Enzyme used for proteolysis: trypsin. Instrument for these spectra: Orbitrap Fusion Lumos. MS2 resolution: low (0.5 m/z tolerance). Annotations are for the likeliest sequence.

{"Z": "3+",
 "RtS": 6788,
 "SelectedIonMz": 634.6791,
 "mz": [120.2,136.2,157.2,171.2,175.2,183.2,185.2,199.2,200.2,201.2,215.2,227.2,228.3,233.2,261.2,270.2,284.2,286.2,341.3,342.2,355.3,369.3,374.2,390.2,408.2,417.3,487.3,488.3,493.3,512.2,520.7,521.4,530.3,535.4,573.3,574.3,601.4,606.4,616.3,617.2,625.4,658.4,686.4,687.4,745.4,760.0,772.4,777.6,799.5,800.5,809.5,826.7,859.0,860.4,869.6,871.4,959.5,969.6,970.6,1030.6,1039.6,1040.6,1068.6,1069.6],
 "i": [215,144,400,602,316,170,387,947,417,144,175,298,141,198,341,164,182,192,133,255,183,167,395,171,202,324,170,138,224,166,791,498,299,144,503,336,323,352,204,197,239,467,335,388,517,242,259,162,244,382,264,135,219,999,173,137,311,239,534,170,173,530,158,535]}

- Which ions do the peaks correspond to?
    175.2 y1
  658.4 y5
  860.4 y7
  487.3 y8^2
  616.3 y11^2
  171.2 b2
  284.2 b3
  341.3 b4
  800.5 b16^2
  157.2 y1-18
  286.2 y2-17
  136.2 Imm-Y

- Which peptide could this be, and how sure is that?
  IGLGAYPAVSLSDARQQR 95%

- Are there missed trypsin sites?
  1: after R15.